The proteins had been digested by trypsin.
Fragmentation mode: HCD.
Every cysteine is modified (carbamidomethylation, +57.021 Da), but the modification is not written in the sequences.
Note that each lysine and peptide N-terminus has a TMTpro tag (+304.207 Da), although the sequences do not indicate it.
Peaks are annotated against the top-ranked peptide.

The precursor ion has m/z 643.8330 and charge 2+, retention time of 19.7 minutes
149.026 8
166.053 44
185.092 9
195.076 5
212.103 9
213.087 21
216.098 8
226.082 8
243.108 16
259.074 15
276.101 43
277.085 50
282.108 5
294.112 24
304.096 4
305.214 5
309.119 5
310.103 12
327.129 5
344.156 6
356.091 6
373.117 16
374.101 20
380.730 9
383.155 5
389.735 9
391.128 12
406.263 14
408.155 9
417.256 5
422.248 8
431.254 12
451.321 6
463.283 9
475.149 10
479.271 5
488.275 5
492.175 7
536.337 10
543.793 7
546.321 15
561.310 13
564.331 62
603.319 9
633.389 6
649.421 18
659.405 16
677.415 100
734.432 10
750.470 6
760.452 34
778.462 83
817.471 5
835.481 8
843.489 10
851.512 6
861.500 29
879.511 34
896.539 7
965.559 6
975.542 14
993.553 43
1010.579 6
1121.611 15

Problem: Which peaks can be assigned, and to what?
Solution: 677.415 is b4, 778.462 is b5, 564.331 is b3, 277.085 is y2-NH3, 166.053 is y1, 276.101 is y2-H2O, 993.553 is b7, 879.511 is b6, 760.452 is b5-H2O, 861.500 is b6-H2O, 294.112 is y2, 649.421 is a4, 659.405 is b4-H2O, 243.108 is internal NQ, 546.321 is b3-H2O, 1121.611 is b8, 975.542 is b7-H2O, 406.263 is b1, 391.128 is y3-NH3, 536.337 is a3, 408.155 is y3, 463.283 is b2, 216.098 is internal TN, 492.175 is y4-NH3, 750.470 is a5, 965.559 is a7, 344.156 is y3-CH4SO, 851.512 is a6, 305.214 is cleaved tag

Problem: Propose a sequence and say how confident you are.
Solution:
  TGTLTTNQM[+15.9949], secure, 99%

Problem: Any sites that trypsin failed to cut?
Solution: None were missed.

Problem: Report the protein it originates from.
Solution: Sarcoplasmic/endoplasmic reticulum calcium ATPase 1 (Atp2a1, Q8R429), residues 353 to 361; the same sequence is also encoded elsewhere (other genes: 2).

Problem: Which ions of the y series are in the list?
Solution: y1, y2 and y3.

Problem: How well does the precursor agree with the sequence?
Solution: The theoretical value, m/z 643.8327, yields a relative error of +0.5 ppm.